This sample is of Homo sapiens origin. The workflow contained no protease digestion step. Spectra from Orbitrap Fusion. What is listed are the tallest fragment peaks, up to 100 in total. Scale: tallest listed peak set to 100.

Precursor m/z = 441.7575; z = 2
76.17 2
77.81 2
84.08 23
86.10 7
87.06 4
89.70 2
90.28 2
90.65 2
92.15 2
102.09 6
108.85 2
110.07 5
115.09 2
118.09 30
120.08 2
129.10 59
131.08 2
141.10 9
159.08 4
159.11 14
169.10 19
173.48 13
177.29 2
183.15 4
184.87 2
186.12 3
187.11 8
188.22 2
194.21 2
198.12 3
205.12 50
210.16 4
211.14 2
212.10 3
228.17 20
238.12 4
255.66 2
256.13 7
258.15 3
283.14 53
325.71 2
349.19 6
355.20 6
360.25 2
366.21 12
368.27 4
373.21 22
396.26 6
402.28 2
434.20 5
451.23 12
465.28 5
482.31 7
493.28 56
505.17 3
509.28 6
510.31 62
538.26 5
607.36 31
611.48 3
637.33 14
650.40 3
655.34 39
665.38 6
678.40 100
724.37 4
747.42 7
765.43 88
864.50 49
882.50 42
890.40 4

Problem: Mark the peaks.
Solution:
ion	m/z
y1 +V	118.09
y2 +S	205.12
y4 +PA	373.21
y7 +PAN	655.34
b2 +KV	228.17
b4 +PA	396.26
b5 +N	510.31
b5 2+	255.66
b6 +P	607.36
b7 +A	678.40
b8 +S	765.43
y2-H2O	187.11
y3-H2O	258.15
y4-H2O	355.20
y7-H2O	637.33
b2-H2O	210.16
b2-NH3	211.14
b5-NH3	493.28
b8-H2O	747.42
a4	368.27
a5	482.31
a7	650.40
precursor	882.50
AS-CO internal	131.08
PA-CO internal	141.10
AS internal	159.08
PA internal	169.10
NP internal	212.10
PAS-H2O internal	238.12
PAS internal	256.13
PAN internal	283.14
PANPA internal	451.23
PANPAS internal	538.26
K-NH3 immonium	84.08
N immonium	87.06

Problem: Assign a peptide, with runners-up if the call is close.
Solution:
1. KVPANPASV (very strong)

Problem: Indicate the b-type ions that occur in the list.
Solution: b2, b4, b5, b6, b7 and b8.

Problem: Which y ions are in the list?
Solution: y1, y2, y4 and y7.